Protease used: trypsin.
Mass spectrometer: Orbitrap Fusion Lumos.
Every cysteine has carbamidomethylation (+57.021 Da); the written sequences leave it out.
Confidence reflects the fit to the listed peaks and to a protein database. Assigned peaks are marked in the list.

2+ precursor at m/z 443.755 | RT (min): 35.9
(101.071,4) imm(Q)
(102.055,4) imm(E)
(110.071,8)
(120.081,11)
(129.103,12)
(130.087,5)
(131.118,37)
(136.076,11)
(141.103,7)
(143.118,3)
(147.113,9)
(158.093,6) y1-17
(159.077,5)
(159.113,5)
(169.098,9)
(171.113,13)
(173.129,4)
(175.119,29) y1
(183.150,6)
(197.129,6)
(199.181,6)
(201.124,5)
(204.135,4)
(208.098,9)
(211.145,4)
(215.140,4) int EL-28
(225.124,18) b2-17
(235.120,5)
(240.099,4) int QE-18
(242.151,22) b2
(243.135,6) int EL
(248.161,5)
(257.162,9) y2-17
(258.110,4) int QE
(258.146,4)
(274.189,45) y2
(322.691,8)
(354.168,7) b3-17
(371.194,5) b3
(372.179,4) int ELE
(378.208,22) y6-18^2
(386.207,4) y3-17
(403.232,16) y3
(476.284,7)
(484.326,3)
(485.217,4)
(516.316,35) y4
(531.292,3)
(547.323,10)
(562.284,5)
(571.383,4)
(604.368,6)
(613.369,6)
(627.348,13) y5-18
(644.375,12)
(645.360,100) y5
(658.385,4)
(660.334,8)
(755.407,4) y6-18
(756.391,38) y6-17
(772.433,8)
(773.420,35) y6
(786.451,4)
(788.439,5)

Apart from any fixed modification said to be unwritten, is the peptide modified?
No, none to report.

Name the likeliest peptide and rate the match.
LQELEVR [confident]

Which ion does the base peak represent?
Peak m/z 645.360 -> y5: the last 5 residues (ELEVR), charge 1+.

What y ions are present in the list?
y1, y2, y3, y4, y5 and y6.

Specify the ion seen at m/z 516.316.
m/z: 516.316 | Ion: y4 | Description: the last 4 residues (LEVR), charge 1+